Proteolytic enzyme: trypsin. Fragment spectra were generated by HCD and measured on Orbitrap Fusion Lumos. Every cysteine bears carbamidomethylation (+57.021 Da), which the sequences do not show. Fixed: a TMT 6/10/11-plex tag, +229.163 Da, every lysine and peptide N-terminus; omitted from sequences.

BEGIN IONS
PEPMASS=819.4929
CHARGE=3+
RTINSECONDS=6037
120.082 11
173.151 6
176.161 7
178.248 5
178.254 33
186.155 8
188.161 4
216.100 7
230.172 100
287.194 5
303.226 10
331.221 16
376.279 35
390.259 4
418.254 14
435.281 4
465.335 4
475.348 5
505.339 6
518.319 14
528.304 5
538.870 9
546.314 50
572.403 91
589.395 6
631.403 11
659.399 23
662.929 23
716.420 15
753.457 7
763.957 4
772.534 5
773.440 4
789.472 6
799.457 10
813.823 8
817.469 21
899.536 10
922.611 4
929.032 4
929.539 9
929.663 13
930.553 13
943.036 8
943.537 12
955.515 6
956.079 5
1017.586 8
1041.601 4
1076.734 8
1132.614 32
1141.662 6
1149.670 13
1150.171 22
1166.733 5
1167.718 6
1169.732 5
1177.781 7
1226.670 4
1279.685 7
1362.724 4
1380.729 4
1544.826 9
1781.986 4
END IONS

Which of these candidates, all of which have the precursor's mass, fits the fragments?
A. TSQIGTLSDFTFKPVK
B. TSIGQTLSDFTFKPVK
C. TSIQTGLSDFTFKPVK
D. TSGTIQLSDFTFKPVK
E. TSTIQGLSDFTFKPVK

It's A: TSQIGTLSDFTFKPVK.

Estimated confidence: 99%
Ions assigned: 120.082 (imm F) | 216.100 (int SQ) | 230.172 (whole tag) | 303.226 (a1) | 331.221 (b1) | 376.279 (y1) | 390.259 (a2) | 418.254 (b2) | 465.335 (y4^2+) | 475.348 (y2) | 505.339 (int FK) | 518.319 (a3) | 528.304 (b3-H2O) | 538.870 (y5^2+) | 546.314 (b3) | 572.403 (y3) | 589.395 (y6^2+) | 631.403 (a4) | 659.399 (b4) | 662.929 (y7^2+) | 716.420 (b5) | 753.457 (int FTFK) | 763.957 (y9^2+) | 789.472 (a6) | 799.457 (b6-H2O) | 813.823 (p-NH3^3+) | 817.469 (b6) | 899.536 (y12^2+) | 929.663 (y4) | 930.553 (b7) | 943.036 (b13^2+) | 943.537 (b13^2+ 13C) | 956.079 (y13^2+) | 1017.586 (b8) | 1076.734 (y5) | 1132.614 (b9) | 1177.781 (y6) | 1279.685 (b10) | 1362.724 (b11-H2O) | 1380.729 (b11)